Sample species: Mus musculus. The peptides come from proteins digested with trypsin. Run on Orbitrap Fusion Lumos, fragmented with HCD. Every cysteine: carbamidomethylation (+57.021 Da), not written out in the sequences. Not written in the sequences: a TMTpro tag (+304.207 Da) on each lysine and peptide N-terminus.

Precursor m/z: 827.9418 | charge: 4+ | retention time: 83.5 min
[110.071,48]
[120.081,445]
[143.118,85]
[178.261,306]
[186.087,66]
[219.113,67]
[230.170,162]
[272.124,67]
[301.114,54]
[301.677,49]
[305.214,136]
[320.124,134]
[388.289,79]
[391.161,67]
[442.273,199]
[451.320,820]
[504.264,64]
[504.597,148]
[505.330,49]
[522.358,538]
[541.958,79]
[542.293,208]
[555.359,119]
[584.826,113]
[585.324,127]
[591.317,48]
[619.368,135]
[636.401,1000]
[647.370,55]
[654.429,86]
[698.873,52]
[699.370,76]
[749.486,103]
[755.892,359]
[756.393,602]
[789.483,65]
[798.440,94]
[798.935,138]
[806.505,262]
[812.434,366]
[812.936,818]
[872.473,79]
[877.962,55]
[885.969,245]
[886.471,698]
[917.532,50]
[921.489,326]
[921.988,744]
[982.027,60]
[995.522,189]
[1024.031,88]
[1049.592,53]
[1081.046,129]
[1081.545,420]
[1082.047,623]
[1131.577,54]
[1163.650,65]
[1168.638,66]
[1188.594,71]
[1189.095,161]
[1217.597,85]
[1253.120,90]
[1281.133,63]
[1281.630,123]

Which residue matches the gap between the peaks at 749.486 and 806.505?
Taking the difference yields 57.019, in agreement with glycine (G), residue mass 57.021.

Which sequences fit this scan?
#1 HLVGGERDPMNLFAFGDVDGAGINAK, probability 0.99

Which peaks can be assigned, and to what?
110.071,immonium H
120.081,immonium F
186.087,int(NA)
219.113,int(FA)
272.124,int(GDV)
301.114,int(DGAG)
305.214,whole tag
320.124,int(FGD)
391.161,int(AFGD)
442.273,b1
451.320,y1
504.264,b11^3+
505.330,y2-NH3
522.358,y2
541.958,b12^3+
555.359,b2
584.826,b8^2+
585.324,b8^2+ isotope
619.368,y3-NH3
636.401,y3
654.429,b3
698.873,b10^2+
699.370,b10^2+ isotope
749.486,y4
755.892,b11^2+
756.393,b11^2+ isotope
789.483,y5-NH3
806.505,y5
812.434,b12^2+
885.969,b13^2+
917.532,y7-NH3
921.489,b14^2+
1049.592,y8
1081.046,b17^2+
1168.638,b8

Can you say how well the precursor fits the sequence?
By calculation the m/z is 827.9390, which means an error of +3.4 ppm.

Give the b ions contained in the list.
b1, b2, b3, b8, b10, b11, b12, b13, b14 and b17.